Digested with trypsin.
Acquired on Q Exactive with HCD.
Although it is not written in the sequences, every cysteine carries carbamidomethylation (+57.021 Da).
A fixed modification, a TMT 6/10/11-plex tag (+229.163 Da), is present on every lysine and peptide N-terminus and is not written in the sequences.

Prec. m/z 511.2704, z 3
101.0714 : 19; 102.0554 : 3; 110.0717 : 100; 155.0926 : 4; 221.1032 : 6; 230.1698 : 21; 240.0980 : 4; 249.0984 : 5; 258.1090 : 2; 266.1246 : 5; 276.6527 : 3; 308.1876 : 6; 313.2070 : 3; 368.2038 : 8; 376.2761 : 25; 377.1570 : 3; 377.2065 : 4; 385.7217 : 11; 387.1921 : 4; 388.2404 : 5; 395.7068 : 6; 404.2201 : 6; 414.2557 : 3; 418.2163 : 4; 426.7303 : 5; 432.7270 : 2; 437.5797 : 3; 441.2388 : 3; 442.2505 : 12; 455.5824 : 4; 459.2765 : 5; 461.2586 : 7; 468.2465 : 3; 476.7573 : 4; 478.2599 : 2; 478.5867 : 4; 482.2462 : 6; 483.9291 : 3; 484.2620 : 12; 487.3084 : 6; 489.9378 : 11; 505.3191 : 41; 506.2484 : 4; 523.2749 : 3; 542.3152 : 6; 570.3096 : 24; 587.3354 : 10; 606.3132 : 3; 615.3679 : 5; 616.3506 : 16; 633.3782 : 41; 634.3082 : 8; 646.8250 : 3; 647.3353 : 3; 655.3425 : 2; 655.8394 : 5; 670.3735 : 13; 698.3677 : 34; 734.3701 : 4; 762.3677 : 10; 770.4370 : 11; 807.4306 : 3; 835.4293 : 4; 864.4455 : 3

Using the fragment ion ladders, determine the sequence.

The 3+ precursor at m/z 511.2704 corresponds to a neutral mass of 1530.789 Da.

Here is the y series, read from the C-terminus and starting from water plus a proton (19.018):
y1 376.2761: +357.2583 = K(+229.16)
y2 505.3191: +129.0430 = E
y3 633.3782: +128.0591 = Q
y4 770.4370: +137.0588 = H
Going from the last y ion to the whole peptide (MH+): 761.36 = a gap that this step does not resolve

From the N-terminus, the b series, with one proton (1.007) as its origin:
b1 377.2065: +376.1992 = M(+15.99) with the terminal +229.16
b2 506.2484: +129.0419 = E
b3 634.3082: +128.0598 = Q
b4 762.3677: +128.0595 = Q

The peptide comes out as M[+15.9949]EQQHQEK, calculated mass 1530.787 Da.

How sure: secure, 99%
Peak assignments:
110.0717 immonium H
505.3191 y2
633.3782 y3
698.3677 b4-CH4SO
376.2761 y1
570.3096 b3-CH4SO
230.1698 intact tag
101.0714 immonium Q
616.3506 y3-NH3
442.2505 b2-CH4SO
385.7217 y4²⁺
489.9378 p-CH4SO³⁺
770.4370 y4
762.3677 b4
634.3082 b3
308.1876 y3-H2O²⁺
487.3084 y2-H2O
615.3679 y3-H2O
266.1246 int. QH
506.2484 b2
835.4293 b5-CH4SO
240.0980 int. EQ-H2O
377.2065 b1
734.3701 a4
606.3132 a3
441.2388 y5-NH3²⁺
102.0554 immonium E
258.1090 int. EQ